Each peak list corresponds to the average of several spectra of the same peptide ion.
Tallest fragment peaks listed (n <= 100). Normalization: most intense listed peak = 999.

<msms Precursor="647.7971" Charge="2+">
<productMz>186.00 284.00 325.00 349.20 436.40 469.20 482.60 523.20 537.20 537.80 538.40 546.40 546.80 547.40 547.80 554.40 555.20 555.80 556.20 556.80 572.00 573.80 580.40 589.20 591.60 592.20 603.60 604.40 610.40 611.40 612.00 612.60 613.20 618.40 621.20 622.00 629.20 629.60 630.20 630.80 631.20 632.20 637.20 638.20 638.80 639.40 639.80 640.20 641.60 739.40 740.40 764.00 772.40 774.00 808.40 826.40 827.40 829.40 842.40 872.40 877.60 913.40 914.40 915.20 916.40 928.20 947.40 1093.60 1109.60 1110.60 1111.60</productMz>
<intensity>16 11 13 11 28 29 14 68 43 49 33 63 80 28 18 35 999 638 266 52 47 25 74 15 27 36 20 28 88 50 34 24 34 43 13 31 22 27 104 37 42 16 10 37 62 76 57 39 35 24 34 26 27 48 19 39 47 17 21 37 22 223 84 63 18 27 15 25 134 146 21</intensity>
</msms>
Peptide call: NAPVSSESSSSSR - secure
Intensity explained: 38%; Residues the ladder does not order: N1-A2, P3-V4, S11-R13
Marked peaks: y3 (349.20); y4 (436.40); y5 (523.20); y6 (610.40); y7 (739.40); y8 (826.40); y9 (913.40); y11 (1109.60); y11 2+ (555.20); b5 (469.20); b8 (772.40); y6-H2O (592.20); b9-NH3 (842.40); y9 13C (914.40)

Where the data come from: This sample is of Danio rerio origin. The fragmentation method was CID. Low-resolution MS/MS; allow 0.5 m/z on fragment masses.